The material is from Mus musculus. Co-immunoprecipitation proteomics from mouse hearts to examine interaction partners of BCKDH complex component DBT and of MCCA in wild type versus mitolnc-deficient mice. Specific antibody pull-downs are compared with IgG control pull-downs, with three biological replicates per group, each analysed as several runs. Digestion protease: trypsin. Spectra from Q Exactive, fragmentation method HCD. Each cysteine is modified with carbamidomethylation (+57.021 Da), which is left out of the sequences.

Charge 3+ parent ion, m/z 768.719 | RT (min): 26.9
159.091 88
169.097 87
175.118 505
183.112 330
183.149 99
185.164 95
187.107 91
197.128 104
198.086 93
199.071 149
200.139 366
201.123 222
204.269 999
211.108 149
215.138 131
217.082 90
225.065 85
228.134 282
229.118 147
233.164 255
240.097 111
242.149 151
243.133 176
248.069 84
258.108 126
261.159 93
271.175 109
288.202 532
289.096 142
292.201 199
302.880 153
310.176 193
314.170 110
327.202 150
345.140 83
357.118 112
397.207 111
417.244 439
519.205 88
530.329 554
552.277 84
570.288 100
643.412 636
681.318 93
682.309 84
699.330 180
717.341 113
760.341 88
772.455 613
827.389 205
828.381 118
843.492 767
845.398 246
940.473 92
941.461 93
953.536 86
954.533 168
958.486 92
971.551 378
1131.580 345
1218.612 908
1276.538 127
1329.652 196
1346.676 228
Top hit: QVVSSSEQLQSCQAEIIELR
Certainty: near certain, 99%
Mods: only the fixed ones
Chemical formula: C95H162N28O36S
Explained intensity: 72%
Bonds covered: 15 of 19
Precursor neutral mass: 2303.135 Da
Order taken from the database: Q1-V2, S4-E7
Identified fragments:
175.118  y1
288.202  y2
417.244  y3
530.329  y4
643.412  y5
772.455  y6
843.492  y7
971.551  y8
1131.580  y9
1218.612  y10
1346.676  y11
228.134  b2
327.202  b3
717.341  b7
845.398  b8
958.486  b9
271.175  y2-NH3
953.536  y8-H2O
1329.652  y11-NH3
211.108  b2-NH3
310.176  b3-NH3
397.207  b4-NH3
570.288  b6-H2O
699.330  b7-H2O
827.389  b8-H2O
940.473  b9-H2O
941.461  b9-NH3
200.139  a2
169.097  VS-H2O internal
187.107  VS internal
199.071  SE-H2O internal
215.138  EI-CO internal
217.082  SE internal
240.097  EQ-H2O internal
242.149  QL internal
243.133  EI internal
248.069  SC internal
258.108  EQ internal
289.096  CQ internal
314.170  AEI internal
345.140  SEQ internal